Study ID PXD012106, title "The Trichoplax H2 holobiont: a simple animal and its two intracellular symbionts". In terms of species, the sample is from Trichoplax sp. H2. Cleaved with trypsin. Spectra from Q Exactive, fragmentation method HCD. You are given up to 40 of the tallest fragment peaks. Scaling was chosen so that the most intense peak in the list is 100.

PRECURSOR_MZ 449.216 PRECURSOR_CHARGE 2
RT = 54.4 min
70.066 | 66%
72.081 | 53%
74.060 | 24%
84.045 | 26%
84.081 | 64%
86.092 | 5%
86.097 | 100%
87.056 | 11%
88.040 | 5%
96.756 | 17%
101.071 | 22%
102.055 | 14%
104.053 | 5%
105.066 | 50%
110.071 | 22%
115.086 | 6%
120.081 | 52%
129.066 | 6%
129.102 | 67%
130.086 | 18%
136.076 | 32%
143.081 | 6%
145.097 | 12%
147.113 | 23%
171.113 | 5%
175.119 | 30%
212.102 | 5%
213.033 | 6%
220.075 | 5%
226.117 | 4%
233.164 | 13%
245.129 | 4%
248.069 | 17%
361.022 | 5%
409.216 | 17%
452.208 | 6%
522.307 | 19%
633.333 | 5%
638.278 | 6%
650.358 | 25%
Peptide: SC(cam)QLAYR
ID confidence: fairly high
Modifications: carbamidomethylation on C2; Calculated monoisotopic mass: 896.4174 Da; Backbone bonds with an ion: 4 of 6; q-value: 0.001; Protein: Methionine aminopeptidase (TRIADDRAFT_53589, B3RPM1); Protein positions: 98-104
Matched peaks:
ion	m/z
Imm-L/I	86.10
Imm-Y	136.08
y_1	175.12
Imm-Q-NH3	84.05
y_5	650.36
Imm-Q	101.07
y_4	522.31
b_2	248.07
y_3	409.22
y_5-NH3	633.33
a_2	220.08